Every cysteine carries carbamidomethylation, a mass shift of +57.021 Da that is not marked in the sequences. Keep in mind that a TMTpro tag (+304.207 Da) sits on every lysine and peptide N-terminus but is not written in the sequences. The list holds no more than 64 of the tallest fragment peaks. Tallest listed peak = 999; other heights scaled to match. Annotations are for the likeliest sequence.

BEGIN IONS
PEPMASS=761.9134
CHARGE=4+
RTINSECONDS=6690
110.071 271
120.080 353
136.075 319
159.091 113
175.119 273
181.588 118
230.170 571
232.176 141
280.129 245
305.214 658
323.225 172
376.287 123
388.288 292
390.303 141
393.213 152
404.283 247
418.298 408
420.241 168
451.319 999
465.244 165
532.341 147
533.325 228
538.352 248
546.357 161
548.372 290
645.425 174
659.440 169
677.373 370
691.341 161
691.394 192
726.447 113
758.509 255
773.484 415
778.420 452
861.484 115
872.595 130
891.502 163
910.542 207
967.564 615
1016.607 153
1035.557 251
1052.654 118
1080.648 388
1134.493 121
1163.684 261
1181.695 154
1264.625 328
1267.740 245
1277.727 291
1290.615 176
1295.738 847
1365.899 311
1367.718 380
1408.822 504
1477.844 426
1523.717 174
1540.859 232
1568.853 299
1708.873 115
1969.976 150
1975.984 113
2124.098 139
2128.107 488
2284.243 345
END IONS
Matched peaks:
mz,ion
110.071,immonium H
120.080,immonium F
175.119,y1
305.214,cleaved tag
532.341,b2
645.425,b3
677.373,y6
773.484,b4
778.420,y7
891.502,y8
910.542,b5
967.564,b6
1035.557,y10
1052.654,a7
1080.648,b7
1163.684,b8-H2O
1181.695,b8
1264.625,y13
1267.740,a9
1277.727,b9-H2O
1295.738,b9
1408.822,b10
1540.859,a11
1568.853,b11
Proposed peptide: NLLQHGITNLCVIGGDGSLTGANIFR (0.90); or LNLQHGITNLCVIGGDGSLTGANIFR (0.05)
Molecular formula: C126[13C]7H219N37[15N]2O40S; Theoretical neutral mass: 3043.6198 Da; Matched intensity: 46%; Bonds covered: 16 of 25; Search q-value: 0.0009; From protein: ATP-dependent 6-phosphofructokinase, liver type (Pfkl, P12382); Neutral mass: 3043.624 Da; Specificity: one end was not made by the enzyme; Residues the ladder does not order: N1-L2, V12-I13, G14-D16, G17-S18, G21-F25

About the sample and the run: Biological source: Mus musculus. The sample: material: chondrocytes; extract: total protein (unenriched); fraction: 06. Protease for the digest: trypsin. Spectra from Orbitrap Fusion Lumos.